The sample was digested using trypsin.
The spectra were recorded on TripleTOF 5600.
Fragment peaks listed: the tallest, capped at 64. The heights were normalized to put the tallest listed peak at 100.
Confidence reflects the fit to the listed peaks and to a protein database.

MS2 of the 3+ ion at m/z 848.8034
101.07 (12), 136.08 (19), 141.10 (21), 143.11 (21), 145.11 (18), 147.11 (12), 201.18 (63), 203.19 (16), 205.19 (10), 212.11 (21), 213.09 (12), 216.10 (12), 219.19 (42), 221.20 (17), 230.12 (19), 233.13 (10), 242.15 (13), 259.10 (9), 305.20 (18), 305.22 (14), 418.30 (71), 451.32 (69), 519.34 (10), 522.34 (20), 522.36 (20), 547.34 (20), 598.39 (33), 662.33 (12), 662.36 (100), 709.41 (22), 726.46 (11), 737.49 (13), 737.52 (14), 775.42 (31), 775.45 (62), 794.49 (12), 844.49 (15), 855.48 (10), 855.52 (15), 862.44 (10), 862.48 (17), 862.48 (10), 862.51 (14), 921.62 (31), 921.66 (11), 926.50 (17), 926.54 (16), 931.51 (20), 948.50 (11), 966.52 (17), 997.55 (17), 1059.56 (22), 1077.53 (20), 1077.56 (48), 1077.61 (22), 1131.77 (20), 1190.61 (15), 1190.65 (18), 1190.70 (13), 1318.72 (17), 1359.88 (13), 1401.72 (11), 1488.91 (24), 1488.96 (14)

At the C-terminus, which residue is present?
Lysine, symbol K.

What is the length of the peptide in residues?
The peptide is 17 residues long.

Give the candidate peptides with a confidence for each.
[+304.2054]-IEDLSSQLQTQAAEQFK[+304.2054] - very high

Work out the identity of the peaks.
662.36 -> b(3); 418.30 -> b(1); 451.32 -> y(1); 775.45 -> b(4); 1077.56 -> b(7); 598.39 -> y(2); 709.41 -> y(3)-NH3; 1059.56 -> b(7)-H2O; 931.51 -> b(6)-H2O; 547.34 -> b(2); 230.12 -> internal-QT; 1190.65 -> b(8); 997.55 -> y(6); 1318.72 -> b(9); 926.54 -> y(5); 844.49 -> b(5)-H2O; 855.48 -> y(4); 862.48 -> b(5); 519.34 -> a(2)

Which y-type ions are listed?
y1, y2, y4, y5 and y6.